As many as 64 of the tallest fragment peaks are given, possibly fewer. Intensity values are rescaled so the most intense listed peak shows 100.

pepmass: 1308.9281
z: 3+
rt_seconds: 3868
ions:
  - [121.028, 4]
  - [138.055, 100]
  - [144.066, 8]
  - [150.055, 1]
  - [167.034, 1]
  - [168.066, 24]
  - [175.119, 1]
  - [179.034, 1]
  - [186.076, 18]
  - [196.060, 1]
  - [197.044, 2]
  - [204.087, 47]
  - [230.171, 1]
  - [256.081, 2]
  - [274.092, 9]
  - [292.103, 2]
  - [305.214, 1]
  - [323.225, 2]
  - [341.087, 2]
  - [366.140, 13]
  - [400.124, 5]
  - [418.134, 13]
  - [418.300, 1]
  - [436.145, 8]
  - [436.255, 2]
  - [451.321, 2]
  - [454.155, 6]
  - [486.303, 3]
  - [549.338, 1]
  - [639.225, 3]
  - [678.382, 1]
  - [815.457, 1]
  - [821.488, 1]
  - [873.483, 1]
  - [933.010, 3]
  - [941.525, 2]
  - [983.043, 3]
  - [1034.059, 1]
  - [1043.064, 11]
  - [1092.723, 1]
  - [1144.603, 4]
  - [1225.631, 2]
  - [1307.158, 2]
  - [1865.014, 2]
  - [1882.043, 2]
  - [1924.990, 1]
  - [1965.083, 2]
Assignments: 138.055 -> HexNAc fragment, 144.066 -> HexNAc fragment, 168.066 -> HexNAc-2H2O, 175.119 -> y1, 186.076 -> HexNAc-H2O, 204.087 -> HexNAc, 274.092 -> NeuAc-H2O, 292.103 -> NeuAc, 305.214 -> whole tag, 366.140 -> HexHexNAc, 436.255 -> b1, 486.303 -> y4, 549.338 -> b2, 678.382 -> b3, 941.525 -> Y0 2+, 1043.064 -> Y1 2+, 1144.603 -> Y2 2+, 1225.631 -> Y3 2+, 1882.043 -> Y0
Ranked matches:
1) [+304.2071]-MIEN[+2042.7196]GSLSFLPTLR (0.90)
Formula: C156[13C]7H267N25[15N]2O80S; Intensity explained: 77%; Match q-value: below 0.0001; Protein's organism: Homo sapiens

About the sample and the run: The material is from Homo sapiens. Recorded for this sample: material: aortic valve leaflet; extract: guanidine HCl extract, glycopeptide enriched (HILIC-Z); multiplexed groups: control valve, noncalcified and calcified regions of diseased valve, pooled reference. Cleavage enzyme: trypsin. Instrument: Orbitrap Ascend; fragmentation: HCD.